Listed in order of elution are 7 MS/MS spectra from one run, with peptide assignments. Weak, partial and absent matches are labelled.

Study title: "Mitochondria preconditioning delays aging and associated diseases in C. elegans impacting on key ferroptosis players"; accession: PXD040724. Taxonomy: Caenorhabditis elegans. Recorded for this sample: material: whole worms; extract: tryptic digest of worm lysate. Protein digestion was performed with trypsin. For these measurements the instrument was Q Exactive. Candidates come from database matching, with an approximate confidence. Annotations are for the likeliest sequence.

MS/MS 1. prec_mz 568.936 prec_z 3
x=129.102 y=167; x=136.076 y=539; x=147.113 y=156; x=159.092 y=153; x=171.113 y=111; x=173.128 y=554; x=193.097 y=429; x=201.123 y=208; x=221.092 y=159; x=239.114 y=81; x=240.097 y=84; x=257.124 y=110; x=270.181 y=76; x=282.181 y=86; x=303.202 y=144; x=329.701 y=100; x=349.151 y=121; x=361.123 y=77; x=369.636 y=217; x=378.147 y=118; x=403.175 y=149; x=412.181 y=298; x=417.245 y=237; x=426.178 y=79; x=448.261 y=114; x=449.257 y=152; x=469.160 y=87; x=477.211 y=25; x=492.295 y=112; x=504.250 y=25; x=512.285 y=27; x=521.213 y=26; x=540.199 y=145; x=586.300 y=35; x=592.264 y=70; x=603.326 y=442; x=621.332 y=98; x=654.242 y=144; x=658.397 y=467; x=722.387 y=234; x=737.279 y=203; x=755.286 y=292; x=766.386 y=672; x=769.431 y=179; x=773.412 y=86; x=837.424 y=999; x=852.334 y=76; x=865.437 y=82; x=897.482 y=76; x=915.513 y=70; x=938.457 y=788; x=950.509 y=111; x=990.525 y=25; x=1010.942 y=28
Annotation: 129.102 [y1-H2O] | 136.076 [Y immonium] | 147.113 [y1] | 159.092 [W immonium] | 303.202 [y3] | 369.636 [b7-NH3++] | 378.147 [b7++] | 417.245 [y4] | 426.178 [b8-NH3++] | 469.160 [b4] | 521.213 [internal YWNG] | 540.199 [b5] | 586.300 [y5-NH3] | 603.326 [y5] | 654.242 [b6] | 737.279 [b7-H2O] | 755.286 [b7] | 766.386 [y6] | 837.424 [y7] | 950.509 [y8]
First choice: GC[+57.0215]HNANTLAYWNGVK
Match probability: 99%
Matched intensity: 48%; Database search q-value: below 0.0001; Source protein: lysozyme (ilys-5, Q19698); Measured neutral mass: 1703.786 Da
Probably mixed in: GYQQPIAMVK, 2+, precursor 567.80. Ions: 221.092 [b2] | 349.151 [b3] | 448.261 [y4] | 477.211 [b4] | 658.397 [y6]

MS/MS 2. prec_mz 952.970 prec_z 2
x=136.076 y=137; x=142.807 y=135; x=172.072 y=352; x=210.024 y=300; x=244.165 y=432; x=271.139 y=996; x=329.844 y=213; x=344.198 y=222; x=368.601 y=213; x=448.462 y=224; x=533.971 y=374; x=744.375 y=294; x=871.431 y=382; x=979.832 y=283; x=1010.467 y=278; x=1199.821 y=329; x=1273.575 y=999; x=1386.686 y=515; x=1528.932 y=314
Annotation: 172.072 [b2] | 244.165 [y2] | 271.139 [b3] | 744.375 [y12++] | 871.431 [y7] | 1273.575 [y10] | 1386.686 [y11]
First choice: NGVFTIC[+57.0215]IESHQFQPK
Match probability: 90%
Matched intensity: 57%; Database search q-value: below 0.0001; Source protein: F-actin-capping protein subunit alpha (cap-1, P34685); Measured neutral mass: 1903.925 Da

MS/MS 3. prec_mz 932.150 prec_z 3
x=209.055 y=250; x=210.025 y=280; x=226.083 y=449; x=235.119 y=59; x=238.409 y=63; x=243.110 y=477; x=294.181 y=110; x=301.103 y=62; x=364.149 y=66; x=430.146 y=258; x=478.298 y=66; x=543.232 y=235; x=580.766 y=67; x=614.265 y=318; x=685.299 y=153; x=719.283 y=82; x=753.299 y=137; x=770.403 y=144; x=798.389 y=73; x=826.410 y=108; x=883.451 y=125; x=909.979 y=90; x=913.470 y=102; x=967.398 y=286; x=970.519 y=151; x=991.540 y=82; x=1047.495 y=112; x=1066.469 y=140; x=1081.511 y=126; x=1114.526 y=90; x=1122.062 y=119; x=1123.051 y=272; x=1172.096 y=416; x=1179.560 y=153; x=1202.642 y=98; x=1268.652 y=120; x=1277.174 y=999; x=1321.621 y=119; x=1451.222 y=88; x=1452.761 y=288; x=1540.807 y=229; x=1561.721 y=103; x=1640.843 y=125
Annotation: 226.083 [b2-NH3] | 243.110 [b2] | 294.181 [y2] | 364.149 [internal YEA] | 478.298 [y4] | 770.403 [y6] | 970.519 [y8] | 1122.062 [y20++] | 1452.761 [y13] | 1640.843 [y15]
First choice: NQPIVFNFGHTSPSANLSLYEALFK
Match probability: 90%
Matched intensity: 25%; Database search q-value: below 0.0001; Source protein: Protein clpf-1 (clpf-1, P52874); Measured neutral mass: 2793.428 Da

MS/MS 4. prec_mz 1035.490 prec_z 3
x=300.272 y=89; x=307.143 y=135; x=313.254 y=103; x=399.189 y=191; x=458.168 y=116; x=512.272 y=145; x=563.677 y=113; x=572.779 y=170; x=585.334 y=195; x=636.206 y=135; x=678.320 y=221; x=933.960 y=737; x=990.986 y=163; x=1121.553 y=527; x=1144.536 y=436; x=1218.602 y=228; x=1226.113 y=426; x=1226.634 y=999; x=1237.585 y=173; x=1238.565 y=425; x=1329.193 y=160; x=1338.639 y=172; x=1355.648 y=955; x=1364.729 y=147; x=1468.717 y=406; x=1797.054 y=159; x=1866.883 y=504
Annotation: 307.143 [y2] | 399.189 [internal PVSD] | 512.272 [internal PVSDI] | 572.779 [y9++] | 585.334 [internal PIGGFL] | 636.206 [b6-H2O] | 678.320 [y11++] | 933.960 [y16++] | 1144.536 [y9] | 1226.113 [y22++] | 1238.565 [b12] | 1338.639 [y11-NH3] | 1355.648 [y11] | 1468.717 [y12] | 1866.883 [y16]
First choice: SFDGSC[+57.0215]PIGGFLPVSDIPNPHDVELFC[+57.0215]K
Match probability: 60%
Measured neutral mass: 3103.448 Da

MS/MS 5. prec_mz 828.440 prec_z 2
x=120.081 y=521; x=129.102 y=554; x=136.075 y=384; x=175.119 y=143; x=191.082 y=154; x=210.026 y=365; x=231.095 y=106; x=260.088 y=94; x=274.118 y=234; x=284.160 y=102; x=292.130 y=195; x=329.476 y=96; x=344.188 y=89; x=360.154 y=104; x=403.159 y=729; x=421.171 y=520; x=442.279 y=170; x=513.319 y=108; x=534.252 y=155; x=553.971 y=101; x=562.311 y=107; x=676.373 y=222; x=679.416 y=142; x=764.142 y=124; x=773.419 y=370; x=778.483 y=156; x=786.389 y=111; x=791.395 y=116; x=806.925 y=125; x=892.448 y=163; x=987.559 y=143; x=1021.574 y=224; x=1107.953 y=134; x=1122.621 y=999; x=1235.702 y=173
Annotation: 129.102 [y1-H2O] | 136.075 [Y immonium] | 403.159 [b4-H2O] | 421.171 [b4] | 534.252 [b5] | 791.395 [b7] | 892.448 [b8] | 1122.621 [y9] | 1235.702 [y10]
First choice: TSTMLEKTVNQYLK
Match probability: 90%
Matched intensity: 46%; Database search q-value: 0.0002; Source protein: RNA-directed RNA polymerase (ego-1, G5EBQ3); Measured neutral mass: 1654.865 Da

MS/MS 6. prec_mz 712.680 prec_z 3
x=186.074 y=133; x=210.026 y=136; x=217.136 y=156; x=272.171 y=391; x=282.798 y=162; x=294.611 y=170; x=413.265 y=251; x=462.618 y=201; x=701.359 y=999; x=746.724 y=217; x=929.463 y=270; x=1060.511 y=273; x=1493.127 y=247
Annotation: 217.136 [a2] | 272.171 [y2] | 701.359 [y6] | 929.463 [y8] | 1060.511 [y9]
First choice: MINDFGWVIMDIAQTEPR
Match probability: 60%
Measured neutral mass: 2135.018 Da

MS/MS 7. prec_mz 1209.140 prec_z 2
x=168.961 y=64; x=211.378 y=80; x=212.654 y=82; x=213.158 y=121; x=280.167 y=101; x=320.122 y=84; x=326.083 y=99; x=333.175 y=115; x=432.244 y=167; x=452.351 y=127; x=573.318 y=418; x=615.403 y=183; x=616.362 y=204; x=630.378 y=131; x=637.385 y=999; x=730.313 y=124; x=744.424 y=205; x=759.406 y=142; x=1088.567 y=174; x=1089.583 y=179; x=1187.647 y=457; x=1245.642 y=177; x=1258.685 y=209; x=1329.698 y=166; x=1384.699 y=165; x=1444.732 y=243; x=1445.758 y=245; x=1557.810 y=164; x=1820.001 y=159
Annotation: 213.158 [b2] | 333.175 [y3] | 432.244 [y4] | 616.362 [y6] | 744.424 [y8] | 1088.567 [b10] | 1187.647 [y12] | 1258.685 [y13] | 1329.698 [b13] | 1444.732 [y15] | 1557.810 [y16]
First choice: VLSLEGNFLDAAVC[+57.0215]ALGAALVDAK
Match probability: 90%
Matched intensity: 38%; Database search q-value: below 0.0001; Source protein: Ribosomal RNA-processing protein 43 (exos-8, Q95QG7); Measured neutral mass: 2416.265 Da